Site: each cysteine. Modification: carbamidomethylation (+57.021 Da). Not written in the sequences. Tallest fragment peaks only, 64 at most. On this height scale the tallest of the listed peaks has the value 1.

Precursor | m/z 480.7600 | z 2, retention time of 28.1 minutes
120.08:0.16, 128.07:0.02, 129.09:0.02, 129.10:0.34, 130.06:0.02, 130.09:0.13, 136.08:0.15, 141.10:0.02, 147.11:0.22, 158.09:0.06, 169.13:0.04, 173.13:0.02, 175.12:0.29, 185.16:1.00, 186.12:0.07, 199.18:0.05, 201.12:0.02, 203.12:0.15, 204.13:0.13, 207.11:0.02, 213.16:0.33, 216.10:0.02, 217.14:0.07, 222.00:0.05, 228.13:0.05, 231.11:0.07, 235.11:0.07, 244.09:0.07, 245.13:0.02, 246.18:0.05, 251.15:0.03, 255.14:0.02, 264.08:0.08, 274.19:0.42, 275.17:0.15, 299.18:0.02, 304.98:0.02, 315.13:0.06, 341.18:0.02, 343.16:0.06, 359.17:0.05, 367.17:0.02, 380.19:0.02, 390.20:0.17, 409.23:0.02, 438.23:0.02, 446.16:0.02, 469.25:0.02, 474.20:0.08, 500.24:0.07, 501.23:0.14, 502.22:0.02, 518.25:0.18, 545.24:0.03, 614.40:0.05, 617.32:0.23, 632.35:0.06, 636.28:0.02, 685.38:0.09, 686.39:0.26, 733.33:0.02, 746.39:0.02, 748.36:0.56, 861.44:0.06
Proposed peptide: VIMVQDAGK 99%
Formula: C41H73N11O13S
Calculated mass: 959.5110 Da
Precursor mass error: -5.8 ppm
Share of listed intensity explained: 66%
Bonds covered: 8 of 8
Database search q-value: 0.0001
Source protein: Protein ECT2 (Ect2, Q07139)
Protein's organism: Mus musculus
Neutral mass: 959.505 Da
Identified fragments: 129.10 -> y1-H2O; 130.09 -> y1-NH3; 147.11 -> y1; 185.16 -> a2; 186.12 -> y2-H2O; 203.12 -> int MV-CO; 204.13 -> y2; 213.16 -> b2; 216.10 -> int QD-CO; 217.14 -> int IM-CO; 228.13 -> int VQ; 231.11 -> int MV; 244.09 -> int QD; 245.13 -> int IM; 275.17 -> y3; 315.13 -> int QDA; 343.16 -> int VQD; 359.17 -> int MVQ; 390.20 -> y4; 474.20 -> int MVQD; 500.24 -> y5-H2O; 501.23 -> y5-NH3; 518.25 -> y5; 617.32 -> y6; 748.36 -> y7; 861.44 -> y8

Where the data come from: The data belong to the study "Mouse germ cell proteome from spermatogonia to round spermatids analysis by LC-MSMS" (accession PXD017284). Species sampled: Mus musculus. Conditions of this sample: material: male germ cells; fraction: fraction 2. Proteins were cut into peptides with trypsin. MS2 spectra: HCD, acquired on Q Exactive HF.